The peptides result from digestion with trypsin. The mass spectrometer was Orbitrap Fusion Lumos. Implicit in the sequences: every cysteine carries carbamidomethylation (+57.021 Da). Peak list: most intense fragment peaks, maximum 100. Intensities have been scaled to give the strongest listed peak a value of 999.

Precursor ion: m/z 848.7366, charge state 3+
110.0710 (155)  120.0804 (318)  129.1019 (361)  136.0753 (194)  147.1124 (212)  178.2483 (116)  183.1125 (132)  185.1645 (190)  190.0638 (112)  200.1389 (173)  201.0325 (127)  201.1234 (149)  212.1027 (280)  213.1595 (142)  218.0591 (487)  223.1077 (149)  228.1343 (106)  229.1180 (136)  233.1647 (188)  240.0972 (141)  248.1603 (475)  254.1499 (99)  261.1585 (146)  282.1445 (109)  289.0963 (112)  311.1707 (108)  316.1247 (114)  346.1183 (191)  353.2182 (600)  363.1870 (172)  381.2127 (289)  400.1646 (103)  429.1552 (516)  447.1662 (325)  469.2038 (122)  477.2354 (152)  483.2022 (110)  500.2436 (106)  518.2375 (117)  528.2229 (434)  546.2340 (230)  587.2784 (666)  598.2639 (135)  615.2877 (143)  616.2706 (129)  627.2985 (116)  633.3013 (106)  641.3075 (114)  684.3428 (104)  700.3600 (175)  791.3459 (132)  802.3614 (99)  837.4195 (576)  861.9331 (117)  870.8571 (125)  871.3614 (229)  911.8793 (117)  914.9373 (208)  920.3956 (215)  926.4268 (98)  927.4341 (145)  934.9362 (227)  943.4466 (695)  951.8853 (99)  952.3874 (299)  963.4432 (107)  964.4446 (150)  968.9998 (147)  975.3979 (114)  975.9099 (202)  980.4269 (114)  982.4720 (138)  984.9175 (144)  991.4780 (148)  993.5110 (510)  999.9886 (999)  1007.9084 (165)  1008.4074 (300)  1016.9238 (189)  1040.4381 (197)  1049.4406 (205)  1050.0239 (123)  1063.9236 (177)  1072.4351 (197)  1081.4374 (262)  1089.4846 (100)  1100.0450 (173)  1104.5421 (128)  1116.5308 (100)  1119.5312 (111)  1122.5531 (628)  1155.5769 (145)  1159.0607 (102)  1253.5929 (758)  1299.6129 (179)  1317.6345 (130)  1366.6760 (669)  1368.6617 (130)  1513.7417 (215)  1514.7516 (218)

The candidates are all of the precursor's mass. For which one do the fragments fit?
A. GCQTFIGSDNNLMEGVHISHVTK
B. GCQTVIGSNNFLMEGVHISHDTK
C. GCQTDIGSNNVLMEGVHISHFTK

Candidate B: GCQTVIGSNNFLMEGVHISHDTK. The b and y ion matches total 6 for A, 21 for B and 7 for C.

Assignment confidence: 99%
Identified fragments:
110.07 imm(H)
120.08 imm(F)
129.10 y1-H2O
147.11 y1
183.11 int(TV-H2O)
185.16 int(VI-CO)
190.06 a2
201.12 int(TV)
213.16 int(VI)
218.06 b2
233.16 int(FL-CO)
248.16 y2
261.16 int(FL)
289.10 int(CQ)
316.12 int(SNN)
346.12 b3
363.19 y3
429.16 b4-H2O
447.17 b4
500.24 y4
518.24 a5
528.22 b5-H2O
546.23 b5
587.28 y5
627.30 y11^2+
641.31 b6-H2O
700.36 y6
837.42 y7
914.94 y16^2+
934.94 y17-NH3^2+
943.45 y17^2+
991.48 y18-NH3^2+
993.51 y9
999.99 y18^2+
1100.05 y20^2+
1104.54 y10-H2O
1122.55 y10
1253.59 y11
1366.68 y12
1513.74 y13
1514.75 y13 13C